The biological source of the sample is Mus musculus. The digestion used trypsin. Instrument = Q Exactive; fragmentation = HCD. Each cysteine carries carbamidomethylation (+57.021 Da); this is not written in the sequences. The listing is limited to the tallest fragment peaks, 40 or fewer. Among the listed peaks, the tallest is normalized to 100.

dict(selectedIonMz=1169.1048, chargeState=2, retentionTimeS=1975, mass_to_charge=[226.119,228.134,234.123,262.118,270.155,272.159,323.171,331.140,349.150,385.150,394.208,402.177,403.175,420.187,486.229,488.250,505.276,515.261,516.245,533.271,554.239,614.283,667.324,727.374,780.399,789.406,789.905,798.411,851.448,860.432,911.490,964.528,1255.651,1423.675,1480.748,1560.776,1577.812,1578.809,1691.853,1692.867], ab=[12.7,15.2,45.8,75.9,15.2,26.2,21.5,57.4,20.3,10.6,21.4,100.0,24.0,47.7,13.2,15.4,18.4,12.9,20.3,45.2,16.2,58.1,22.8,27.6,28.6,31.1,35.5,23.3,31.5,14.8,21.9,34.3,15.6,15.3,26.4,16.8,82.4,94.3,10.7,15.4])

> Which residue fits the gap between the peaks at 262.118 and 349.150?
Gap of 87.032 observed, consistent with residue mass 87.032 for serine (S).

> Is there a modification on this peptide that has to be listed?
Yes. What should be reported: a heavy SILAC label on K22.

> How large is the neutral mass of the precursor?
2336.195 Da, which is the difference m/z − 1.00728 multiplied by 2.

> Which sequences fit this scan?
* NFSAIINPPQACILAIGASEDK[Label:13C(6)15N(2)]: 0.99

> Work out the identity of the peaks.
y2 = 270.155, y4 = 486.229, y6 = 614.283, y7 = 727.374, y8 = 798.411, y9 = 911.490, y12 = 1255.651, y14 = 1480.748, y15 = 1577.812, y15(2+) = 789.406, y16 = 1691.853, b2 = 262.118, b3 = 349.150, b4 = 420.187, b5 = 533.271, y8-18 = 780.399, y15-17 = 1560.776, b3-18 = 331.140, b4-18 = 402.177, b5-18 = 515.261, b5-17 = 516.245, a2 = 234.123, a5 = 505.276, PQ internal = 226.119, IN internal = 228.134, SAI internal = 272.159, PPQ internal = 323.171, PPQA internal = 394.208, PPQAC internal = 554.239, PPQACI internal = 667.324, y15(2+) iso1 = 789.905, y15 iso1 = 1578.809, y16 iso1 = 1692.867

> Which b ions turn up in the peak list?
b2, b3, b4 and b5.